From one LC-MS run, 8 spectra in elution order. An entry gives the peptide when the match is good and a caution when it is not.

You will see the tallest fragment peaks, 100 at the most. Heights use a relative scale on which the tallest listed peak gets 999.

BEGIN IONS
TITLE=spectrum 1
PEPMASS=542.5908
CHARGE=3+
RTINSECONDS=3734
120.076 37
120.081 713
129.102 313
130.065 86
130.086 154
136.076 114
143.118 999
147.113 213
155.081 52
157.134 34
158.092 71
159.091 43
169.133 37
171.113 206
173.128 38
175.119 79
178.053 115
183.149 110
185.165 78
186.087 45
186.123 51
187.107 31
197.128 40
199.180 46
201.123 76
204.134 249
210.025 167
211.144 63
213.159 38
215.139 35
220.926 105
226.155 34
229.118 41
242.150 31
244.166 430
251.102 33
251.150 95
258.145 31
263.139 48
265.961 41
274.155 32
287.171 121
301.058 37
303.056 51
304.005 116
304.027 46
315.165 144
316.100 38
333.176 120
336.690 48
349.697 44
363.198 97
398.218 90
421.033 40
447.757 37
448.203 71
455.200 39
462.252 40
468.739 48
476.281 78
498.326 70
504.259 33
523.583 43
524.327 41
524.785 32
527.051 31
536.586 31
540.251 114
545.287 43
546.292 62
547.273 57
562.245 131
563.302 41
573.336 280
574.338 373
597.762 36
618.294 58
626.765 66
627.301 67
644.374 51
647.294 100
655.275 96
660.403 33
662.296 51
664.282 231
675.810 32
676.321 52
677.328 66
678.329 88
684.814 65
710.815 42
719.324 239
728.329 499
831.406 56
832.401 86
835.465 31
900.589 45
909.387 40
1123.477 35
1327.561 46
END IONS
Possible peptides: {"GLSDELVLVDVDEGK plus a calcium ion in place of two protons (+37.947 Da), site not determined": "good, 90%"}
Source protein: L-lactate dehydrogenase A-like 6A (LDHAL6A, Q6ZMR3)
Identified fragments: y1 = 147.11 | y2 = 204.13 | y3 = 333.18 | y4 = 448.20 | y5 = 547.27 | y11++ = 627.30 | y12++ = 684.81 | y13++ = 728.33 | y14+++ = 523.58 | b2 = 171.11 | b3 = 258.15 | y1-H2O = 129.10 | y1-NH3 = 130.09 | y2-H2O = 186.12 | y2-NH3 = 187.11 | y3-H2O = 315.17 | y11-H2O++ = 618.29 | y12-H2O++ = 675.81 | y13-H2O++ = 719.32 | a2 = 143.12 | precursor-H2O+++ = 536.59

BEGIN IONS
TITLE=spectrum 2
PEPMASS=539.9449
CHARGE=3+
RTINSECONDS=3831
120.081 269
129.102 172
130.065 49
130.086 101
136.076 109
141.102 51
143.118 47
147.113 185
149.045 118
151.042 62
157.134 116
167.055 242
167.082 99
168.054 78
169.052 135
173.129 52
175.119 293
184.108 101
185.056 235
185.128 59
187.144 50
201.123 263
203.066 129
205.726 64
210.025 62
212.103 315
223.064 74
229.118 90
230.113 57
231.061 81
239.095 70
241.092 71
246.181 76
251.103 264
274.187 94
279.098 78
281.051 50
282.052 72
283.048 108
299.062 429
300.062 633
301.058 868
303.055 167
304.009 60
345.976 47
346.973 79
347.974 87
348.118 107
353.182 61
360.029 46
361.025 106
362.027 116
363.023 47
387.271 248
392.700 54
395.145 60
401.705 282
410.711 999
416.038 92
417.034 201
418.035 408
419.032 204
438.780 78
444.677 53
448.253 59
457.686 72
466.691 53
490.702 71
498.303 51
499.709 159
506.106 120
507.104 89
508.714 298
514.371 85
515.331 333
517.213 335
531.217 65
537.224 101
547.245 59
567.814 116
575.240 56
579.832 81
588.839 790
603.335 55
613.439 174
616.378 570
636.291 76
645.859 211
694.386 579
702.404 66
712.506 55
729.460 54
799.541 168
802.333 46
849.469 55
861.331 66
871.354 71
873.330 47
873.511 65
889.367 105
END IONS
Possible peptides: not identified

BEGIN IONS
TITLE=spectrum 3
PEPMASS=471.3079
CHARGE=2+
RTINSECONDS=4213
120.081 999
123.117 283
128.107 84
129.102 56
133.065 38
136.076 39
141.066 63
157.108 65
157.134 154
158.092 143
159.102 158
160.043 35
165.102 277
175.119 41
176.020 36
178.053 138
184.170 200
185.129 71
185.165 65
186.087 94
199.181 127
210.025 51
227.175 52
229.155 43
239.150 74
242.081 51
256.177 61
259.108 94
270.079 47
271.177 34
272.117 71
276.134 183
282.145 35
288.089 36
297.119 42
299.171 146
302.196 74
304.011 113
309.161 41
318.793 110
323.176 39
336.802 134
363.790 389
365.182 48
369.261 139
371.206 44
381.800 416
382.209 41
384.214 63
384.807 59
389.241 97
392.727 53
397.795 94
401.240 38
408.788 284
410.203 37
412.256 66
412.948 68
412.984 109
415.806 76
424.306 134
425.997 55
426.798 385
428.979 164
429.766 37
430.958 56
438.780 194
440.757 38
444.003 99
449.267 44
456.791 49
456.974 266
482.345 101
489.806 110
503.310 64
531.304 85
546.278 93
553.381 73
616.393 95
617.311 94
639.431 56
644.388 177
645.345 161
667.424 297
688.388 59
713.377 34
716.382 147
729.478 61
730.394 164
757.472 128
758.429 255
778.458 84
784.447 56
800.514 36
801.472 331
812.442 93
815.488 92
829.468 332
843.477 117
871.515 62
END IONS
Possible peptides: not identified

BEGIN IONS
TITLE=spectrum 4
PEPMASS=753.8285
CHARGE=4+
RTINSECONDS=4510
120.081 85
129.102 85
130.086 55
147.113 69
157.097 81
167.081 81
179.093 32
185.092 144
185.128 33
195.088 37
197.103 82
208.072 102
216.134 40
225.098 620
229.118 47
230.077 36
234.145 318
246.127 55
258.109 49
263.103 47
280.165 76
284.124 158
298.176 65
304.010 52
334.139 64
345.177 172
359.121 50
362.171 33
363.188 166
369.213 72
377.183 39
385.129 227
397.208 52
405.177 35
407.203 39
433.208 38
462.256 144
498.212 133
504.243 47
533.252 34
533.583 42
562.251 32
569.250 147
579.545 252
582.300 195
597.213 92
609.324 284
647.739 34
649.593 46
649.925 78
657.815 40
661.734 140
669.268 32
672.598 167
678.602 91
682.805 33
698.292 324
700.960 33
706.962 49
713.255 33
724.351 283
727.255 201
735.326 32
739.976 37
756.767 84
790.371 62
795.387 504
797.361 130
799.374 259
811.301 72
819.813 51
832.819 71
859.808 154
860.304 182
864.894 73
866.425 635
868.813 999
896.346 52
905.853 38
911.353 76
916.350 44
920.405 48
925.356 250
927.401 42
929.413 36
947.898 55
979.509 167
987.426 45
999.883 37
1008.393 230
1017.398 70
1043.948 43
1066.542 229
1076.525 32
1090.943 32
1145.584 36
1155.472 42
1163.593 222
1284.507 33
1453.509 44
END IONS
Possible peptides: {"SHC[Carbamidomethyl]IAEVENDEMPADLPSLAADFVESK with a calcium ion in place of two protons (+37.947 Da); the site is not settled": "good, 90%"}
Source protein: Albumin (ALB, P02768)
Identified fragments: y1 = 147.11 | y2 = 234.15 | y3 = 363.19 | y4 = 462.26 | y5 = 609.32 | y6 = 724.35 | y7 = 795.39 | y8 = 866.43 | y9 = 979.51 | y10 = 1066.54 | y11 = 1163.59 | y11++ = 582.30 | y17++ = 929.41 | y19++ = 1043.95 | b2 = 225.10 | b3 = 385.13 | b4 = 498.21 | b5 = 569.25 | b6 = 698.29 | b7 = 797.36 | b10 = 1155.47 | b11++ = 661.73 | b12 = 1453.51 | b12++ = 727.26 | b14++ = 811.30 | b15++ = 868.81 | b16++ = 925.36 | b18++ = 1017.40 | y1-H2O = 129.10 | y1-NH3 = 130.09 | y2-H2O = 216.13 | y3-H2O = 345.18 | y11-H2O = 1145.58 | y17-H2O++ = 920.41 | b15-H2O++ = 859.81 | b15-NH3++ = 860.30 | b16-H2O++ = 916.35 | b18-H2O++ = 1008.39 | a2 = 197.10 | int PS-CO = 157.10 | int PS-H2O = 167.08 | int PS = 185.09 | int IA = 185.13 | int EV = 229.12 | int ND = 230.08 | int AAD = 258.11 | int DF = 263.10 | int LPS-H2O = 280.17 | int PAD = 284.12 | int LPS = 298.18 | int ADF = 334.14 | int END = 359.12 | int DFV = 362.17 | int PSLA = 369.21 | int PADL = 397.21 | int AADF = 405.18 | int ADFV = 433.21 | immonium F = 120.08

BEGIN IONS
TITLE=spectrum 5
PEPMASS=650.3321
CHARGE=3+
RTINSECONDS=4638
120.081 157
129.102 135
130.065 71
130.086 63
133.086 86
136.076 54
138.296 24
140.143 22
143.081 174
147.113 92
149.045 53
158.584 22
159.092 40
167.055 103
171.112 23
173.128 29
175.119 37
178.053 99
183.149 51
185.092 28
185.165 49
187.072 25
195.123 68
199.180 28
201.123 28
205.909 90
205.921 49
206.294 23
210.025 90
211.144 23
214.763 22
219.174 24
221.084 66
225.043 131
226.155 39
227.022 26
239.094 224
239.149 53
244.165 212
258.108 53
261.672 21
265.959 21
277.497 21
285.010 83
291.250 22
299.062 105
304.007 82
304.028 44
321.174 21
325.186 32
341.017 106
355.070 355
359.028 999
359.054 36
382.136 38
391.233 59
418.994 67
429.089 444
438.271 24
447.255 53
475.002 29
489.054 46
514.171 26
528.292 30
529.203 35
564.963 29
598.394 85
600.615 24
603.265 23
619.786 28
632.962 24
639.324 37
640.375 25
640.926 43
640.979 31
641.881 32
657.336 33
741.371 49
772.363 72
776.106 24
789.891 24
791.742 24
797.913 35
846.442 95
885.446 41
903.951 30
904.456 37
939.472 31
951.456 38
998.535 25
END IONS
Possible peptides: no reliable match

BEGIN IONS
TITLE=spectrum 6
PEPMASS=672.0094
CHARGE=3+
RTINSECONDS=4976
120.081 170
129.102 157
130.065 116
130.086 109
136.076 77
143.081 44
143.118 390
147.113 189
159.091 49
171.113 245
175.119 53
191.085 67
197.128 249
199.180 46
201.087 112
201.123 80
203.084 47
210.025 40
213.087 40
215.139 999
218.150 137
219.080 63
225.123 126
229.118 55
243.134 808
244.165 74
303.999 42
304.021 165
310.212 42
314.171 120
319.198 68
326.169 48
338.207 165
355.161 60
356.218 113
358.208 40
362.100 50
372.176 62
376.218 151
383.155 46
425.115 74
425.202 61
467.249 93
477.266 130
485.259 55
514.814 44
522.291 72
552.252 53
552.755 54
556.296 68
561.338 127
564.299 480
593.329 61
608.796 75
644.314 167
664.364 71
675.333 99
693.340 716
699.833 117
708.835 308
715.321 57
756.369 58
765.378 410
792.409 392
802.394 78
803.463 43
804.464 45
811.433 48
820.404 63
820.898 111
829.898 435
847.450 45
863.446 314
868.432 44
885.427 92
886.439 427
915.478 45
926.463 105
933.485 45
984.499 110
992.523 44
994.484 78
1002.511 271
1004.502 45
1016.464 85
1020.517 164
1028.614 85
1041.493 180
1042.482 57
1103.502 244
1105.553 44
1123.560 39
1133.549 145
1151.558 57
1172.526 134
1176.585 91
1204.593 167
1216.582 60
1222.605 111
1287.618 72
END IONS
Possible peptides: no reliable match

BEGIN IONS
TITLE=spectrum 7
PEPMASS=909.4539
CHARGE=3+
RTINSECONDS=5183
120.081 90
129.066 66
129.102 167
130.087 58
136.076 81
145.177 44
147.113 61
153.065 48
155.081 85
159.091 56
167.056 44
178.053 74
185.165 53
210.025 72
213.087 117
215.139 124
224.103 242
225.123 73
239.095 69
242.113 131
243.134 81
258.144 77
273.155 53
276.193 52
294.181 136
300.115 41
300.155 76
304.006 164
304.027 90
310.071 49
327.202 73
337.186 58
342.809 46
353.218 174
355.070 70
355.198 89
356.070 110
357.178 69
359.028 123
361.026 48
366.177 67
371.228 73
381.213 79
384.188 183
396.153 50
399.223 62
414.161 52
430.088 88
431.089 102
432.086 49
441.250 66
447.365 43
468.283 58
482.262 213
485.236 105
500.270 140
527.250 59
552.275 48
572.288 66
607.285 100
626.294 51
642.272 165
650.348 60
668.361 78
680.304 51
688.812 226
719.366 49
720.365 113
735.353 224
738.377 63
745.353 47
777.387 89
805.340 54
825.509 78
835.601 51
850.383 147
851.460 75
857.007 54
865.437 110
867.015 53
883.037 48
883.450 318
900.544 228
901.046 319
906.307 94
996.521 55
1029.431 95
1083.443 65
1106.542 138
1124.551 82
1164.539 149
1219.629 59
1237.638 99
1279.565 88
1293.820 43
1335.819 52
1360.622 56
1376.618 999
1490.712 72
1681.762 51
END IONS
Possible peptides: {"EIGVTPASQPGSIIPN[Deamidated]SNLDYMFFK": "firm, 98%"}
Intensity explained: 58%; Bonds covered: 17 of 24; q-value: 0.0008; Source protein: NACHT, LRR and PYD domains-containing protein 11 (NLRP11, P59045)
Identified fragments: y1 = 147.11 | y2 = 294.18 | y3 = 441.25 | y4 = 572.29 | y5 = 735.35 | y6 = 850.38 | y9 = 1164.54 | y10 = 1279.57 | y11 = 1376.62 | y11++ = 688.81 | y12++ = 745.35 | b2 = 243.13 | b3 = 300.16 | b4 = 399.22 | b5 = 500.27 | b7 = 668.36 | b9 = 883.45 | b12 = 1124.55 | b13 = 1237.64 | y1-H2O = 129.10 | y1-NH3 = 130.09 | y11-NH3++ = 680.30 | b2-H2O = 225.12 | b4-H2O = 381.21 | b5-H2O = 482.26 | b7-H2O = 650.35 | b9-H2O = 865.44 | b12-H2O = 1106.54 | b13-H2O = 1219.63 | a2 = 215.14 | a4 = 371.23 | int PG = 155.08 | int PN[Deamidated] = 213.09 | int PGS-H2O = 224.10 | int PGS = 242.11 | int GVT = 258.14 | int GVTP = 355.20 | int TPAS = 357.18 | int PASQ = 384.19 | int PN[Deamidated]SN = 414.16 | int PGSII = 468.28 | int PN[Deamidated]SNL = 527.25 | int PN[Deamidated]SNLD = 642.27 | immonium F = 120.08 | immonium Y = 136.08

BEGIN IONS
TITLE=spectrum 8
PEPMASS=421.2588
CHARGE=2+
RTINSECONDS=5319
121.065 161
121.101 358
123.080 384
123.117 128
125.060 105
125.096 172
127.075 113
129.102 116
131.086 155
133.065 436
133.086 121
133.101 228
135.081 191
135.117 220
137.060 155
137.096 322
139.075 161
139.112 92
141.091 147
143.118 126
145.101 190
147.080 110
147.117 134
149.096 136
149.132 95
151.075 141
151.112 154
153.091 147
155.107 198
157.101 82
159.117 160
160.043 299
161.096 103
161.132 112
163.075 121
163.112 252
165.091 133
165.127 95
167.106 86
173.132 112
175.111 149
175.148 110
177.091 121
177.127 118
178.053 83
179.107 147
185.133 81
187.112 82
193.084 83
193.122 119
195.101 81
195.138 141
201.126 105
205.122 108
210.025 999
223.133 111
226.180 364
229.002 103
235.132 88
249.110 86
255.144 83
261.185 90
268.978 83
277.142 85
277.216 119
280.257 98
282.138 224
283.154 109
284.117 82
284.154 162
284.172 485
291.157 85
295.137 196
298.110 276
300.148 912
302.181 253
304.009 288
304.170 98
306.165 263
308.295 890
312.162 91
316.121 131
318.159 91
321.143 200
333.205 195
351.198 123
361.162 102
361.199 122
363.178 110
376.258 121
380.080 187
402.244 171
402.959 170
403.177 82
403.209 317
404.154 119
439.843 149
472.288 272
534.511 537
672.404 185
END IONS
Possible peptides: no confident match

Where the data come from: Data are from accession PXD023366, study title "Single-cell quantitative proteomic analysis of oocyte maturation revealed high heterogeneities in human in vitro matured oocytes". The sample derives from Homo sapiens. Sample conditions: material: oocyte (single cell); time: metaphase II; treatment: in vitro maturation. Peptides were generated by digestion with trypsin. The fragmentation method was HCD, and the measurements were made on Q Exactive HF.